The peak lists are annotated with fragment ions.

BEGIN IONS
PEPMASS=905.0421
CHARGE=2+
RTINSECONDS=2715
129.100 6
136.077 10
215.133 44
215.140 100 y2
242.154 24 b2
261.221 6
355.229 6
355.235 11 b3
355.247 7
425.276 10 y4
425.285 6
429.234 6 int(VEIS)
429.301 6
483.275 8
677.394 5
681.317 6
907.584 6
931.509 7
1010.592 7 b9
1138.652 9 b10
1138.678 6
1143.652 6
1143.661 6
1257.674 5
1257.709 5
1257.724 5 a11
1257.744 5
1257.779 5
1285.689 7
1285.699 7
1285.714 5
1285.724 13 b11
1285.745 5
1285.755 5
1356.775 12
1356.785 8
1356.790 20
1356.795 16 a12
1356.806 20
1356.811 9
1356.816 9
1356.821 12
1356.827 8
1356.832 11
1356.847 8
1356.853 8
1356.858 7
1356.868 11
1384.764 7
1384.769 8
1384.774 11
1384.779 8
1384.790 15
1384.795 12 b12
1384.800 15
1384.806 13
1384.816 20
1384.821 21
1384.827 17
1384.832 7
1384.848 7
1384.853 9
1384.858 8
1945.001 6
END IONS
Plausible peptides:
#1 LQLVEISRAQFVPLPV (fairly confident, 90%)
Modifications: none; Elemental formula: C85H141N21O22; Calculated mass: 1808.0560 Da; Share of listed intensity explained: 30%; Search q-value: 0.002; Protein match: Alpha-2-HS-glycoprotein (AHSG, P12763); Location: 180-195; Species: Bos taurus; Observed mass: 1808.070 Da; Order not fixed by the main ion series: L1-Q2, V4-A9, P13-L14, P15-V16

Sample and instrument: In terms of species, the sample is from Homo sapiens. Sample conditions: run type: fraction series; strain: IHW09043; material: HLA-homozygous B lymphoblastoid cells; medium: RPMI with 15% fetal bovine serum and sodium pyruvate; extract: HLA-DQ-bound peptides (SPVL3 antibody affinity eluate); fraction: RP-HPLC fraction 26. No enzymatic digestion preceded the measurement of these peptides. Instrument | TripleTOF 5600.